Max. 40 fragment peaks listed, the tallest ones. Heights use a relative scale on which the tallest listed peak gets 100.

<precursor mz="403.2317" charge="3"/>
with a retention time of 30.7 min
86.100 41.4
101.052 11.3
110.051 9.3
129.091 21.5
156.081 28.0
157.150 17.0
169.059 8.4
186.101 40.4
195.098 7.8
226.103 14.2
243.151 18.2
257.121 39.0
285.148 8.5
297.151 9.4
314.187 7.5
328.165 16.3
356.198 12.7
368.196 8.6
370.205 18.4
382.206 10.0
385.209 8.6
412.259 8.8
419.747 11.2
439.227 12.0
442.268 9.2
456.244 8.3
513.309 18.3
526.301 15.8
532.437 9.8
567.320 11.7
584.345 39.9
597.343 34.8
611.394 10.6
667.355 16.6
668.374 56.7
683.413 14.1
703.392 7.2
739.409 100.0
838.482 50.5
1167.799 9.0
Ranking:
1) IAGQVAAANKKH | 0.99
Monoisotopic mass: 1206.6833 Da
Bond coverage: 6 of 11
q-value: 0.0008
Assigned peaks: y3 at 412.259; y4 at 526.301; y5 at 597.343; y6 at 668.374; y7 at 739.409; y8 at 838.482; y8^2 at 419.747; b4 at 370.205; internal AGQ at 257.121

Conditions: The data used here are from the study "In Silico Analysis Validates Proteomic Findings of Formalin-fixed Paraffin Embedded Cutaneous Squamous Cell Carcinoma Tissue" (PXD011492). Source organism: Homo sapiens. Experimental condition: material: skin tissue, formalin-fixed paraffin-embedded, laser-capture microdissected; clinical group: cutaneous squamous cell carcinoma tumor. The proteins were cleaved with trypsin. MS used: LTQ Orbitrap.